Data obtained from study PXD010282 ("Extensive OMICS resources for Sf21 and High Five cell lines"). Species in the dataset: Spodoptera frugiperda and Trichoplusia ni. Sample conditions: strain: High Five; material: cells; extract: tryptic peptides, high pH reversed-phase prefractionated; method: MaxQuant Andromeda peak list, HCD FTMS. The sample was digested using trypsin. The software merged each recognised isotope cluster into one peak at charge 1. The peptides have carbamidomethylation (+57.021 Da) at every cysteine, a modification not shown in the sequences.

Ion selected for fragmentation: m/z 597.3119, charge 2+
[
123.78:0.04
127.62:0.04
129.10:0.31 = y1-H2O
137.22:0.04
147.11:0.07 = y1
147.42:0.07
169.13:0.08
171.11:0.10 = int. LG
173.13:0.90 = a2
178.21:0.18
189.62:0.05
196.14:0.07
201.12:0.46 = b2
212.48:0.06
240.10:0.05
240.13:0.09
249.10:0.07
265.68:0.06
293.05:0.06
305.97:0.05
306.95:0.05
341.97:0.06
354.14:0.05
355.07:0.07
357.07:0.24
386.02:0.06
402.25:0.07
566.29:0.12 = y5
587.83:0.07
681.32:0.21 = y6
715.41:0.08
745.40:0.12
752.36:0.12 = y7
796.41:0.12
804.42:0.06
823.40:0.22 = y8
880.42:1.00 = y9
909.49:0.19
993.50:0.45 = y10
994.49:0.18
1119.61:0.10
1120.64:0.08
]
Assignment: SILGAADGQAYK
Assignment confidence: high, 99%
PTMs: none | Calculated mass: 1192.6088 Da | Protein match: Acyl-coenzyme A oxidase (LOC113508821, A0A7E5X3F4) | Organism: Trichoplusia ni | Observed mass: 1192.609 Da | Order not shown by the fragments: S1-I2, G8-Y11